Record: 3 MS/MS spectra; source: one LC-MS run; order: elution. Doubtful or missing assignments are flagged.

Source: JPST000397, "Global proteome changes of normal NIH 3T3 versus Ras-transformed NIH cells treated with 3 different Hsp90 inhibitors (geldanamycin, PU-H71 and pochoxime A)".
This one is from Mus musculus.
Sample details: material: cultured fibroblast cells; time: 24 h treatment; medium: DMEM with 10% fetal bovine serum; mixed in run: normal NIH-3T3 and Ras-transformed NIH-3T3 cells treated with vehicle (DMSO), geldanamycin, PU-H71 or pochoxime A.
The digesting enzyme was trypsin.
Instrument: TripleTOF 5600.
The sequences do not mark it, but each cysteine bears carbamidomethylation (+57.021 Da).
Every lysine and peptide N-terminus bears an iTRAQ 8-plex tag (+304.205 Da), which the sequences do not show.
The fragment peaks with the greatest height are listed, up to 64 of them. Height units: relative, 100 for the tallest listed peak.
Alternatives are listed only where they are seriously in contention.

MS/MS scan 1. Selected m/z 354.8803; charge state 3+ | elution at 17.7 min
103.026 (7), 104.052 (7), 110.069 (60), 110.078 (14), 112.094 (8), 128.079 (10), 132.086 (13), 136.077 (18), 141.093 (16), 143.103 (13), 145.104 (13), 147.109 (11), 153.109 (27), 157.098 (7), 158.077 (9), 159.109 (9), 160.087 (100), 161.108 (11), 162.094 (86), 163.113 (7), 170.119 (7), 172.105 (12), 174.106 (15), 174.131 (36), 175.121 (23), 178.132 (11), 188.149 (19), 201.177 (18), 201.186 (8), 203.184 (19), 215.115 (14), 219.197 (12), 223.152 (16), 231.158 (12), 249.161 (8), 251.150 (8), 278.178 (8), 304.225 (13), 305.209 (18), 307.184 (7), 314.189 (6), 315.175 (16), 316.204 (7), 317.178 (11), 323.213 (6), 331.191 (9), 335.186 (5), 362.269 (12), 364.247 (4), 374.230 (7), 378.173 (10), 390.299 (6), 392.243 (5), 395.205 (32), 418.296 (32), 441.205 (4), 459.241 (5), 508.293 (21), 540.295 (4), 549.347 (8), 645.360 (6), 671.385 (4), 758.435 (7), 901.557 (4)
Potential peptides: not identified

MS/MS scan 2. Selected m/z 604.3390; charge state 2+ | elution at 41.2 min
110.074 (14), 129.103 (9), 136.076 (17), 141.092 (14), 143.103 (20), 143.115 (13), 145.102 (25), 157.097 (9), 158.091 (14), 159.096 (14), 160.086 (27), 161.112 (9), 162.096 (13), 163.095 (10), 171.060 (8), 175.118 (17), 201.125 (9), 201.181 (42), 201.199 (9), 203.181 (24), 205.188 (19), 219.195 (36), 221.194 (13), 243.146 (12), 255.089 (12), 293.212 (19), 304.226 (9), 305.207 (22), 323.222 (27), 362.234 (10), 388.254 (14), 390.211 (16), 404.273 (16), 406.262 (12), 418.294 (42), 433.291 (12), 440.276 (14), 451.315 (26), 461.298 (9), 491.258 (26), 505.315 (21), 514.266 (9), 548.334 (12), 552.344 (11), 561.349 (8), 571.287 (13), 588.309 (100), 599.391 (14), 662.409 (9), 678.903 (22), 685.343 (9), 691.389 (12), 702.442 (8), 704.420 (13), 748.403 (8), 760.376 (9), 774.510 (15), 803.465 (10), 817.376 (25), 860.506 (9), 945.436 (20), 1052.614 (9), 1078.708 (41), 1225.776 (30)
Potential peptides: unassigned

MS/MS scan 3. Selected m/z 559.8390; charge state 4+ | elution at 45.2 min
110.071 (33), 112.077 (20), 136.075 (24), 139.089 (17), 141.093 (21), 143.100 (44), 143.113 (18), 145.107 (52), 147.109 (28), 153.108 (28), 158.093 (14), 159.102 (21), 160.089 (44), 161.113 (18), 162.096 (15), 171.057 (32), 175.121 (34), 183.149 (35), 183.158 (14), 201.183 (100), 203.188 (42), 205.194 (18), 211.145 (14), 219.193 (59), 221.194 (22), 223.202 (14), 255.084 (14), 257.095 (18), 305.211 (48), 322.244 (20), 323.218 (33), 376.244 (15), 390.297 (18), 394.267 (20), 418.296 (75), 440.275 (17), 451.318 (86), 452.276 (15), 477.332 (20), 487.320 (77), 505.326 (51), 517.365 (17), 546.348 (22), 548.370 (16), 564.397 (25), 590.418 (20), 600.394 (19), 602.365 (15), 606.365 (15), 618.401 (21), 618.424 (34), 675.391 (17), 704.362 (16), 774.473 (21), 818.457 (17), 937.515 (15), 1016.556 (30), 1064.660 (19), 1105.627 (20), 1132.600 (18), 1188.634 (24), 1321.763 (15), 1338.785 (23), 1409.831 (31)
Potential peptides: none found